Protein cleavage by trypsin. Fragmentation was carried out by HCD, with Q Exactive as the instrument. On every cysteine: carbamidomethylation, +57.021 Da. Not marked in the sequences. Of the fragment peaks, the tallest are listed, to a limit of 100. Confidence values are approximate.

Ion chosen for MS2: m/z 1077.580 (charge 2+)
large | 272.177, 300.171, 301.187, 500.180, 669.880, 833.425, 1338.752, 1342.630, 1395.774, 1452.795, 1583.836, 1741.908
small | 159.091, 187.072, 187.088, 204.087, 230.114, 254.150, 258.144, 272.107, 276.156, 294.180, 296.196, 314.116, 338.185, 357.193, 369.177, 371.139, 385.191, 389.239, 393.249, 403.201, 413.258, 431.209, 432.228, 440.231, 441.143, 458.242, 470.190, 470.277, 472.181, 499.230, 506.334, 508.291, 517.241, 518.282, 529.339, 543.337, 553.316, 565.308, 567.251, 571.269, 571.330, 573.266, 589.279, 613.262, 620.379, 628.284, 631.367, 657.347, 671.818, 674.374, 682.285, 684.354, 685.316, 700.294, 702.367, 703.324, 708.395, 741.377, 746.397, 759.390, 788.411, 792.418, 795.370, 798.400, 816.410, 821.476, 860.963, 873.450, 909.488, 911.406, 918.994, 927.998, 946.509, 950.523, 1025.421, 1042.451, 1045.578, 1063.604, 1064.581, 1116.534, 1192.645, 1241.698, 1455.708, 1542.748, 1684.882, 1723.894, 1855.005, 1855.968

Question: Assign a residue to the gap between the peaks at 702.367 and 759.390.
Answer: The gap amounts to 57.023; the matching residue is glycine (G) at residue mass 57.021.

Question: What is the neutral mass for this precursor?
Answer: 2153.145 Da, i.e. (m/z − 1.00728) × 2.

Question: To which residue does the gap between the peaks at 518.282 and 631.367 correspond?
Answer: Spacing 113.085 -> leucine or isoleucine (L/I), residue mass 113.084.

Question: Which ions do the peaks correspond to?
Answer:
159.09 Imm-W
258.14 y2-H2O
272.18 a2
276.16 y2
294.18 internal PPV
296.20 internal PVV
300.17 b2
357.19 internal WIG
389.24 y3
393.25 internal PPVV
403.20 internal IGTM
413.26 b3
458.24 internal WIGT
470.28 b4
506.33 internal PPVVI
518.28 y4
553.32 b5-H2O
571.33 b5
631.37 y5
669.88 y12++
674.37 a6
684.35 b6-H2O
702.37 b6
741.38 b7-H2O
746.40 y6
759.39 b7
788.41 a8
792.42 y15++
798.40 b8-H2O
816.41 b8
833.43 y7
918.99 y18-H2O++
928.00 y18++
946.51 y8
1045.58 y9
1241.70 y11
1338.75 y12
1395.77 y13
1452.80 y14
1583.84 y15
1684.88 y16
1723.89 y17-H2O
1741.91 y17
1855.01 y18

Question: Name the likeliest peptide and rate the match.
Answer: LWIGTMGGPPVVISDIELEK (very strong)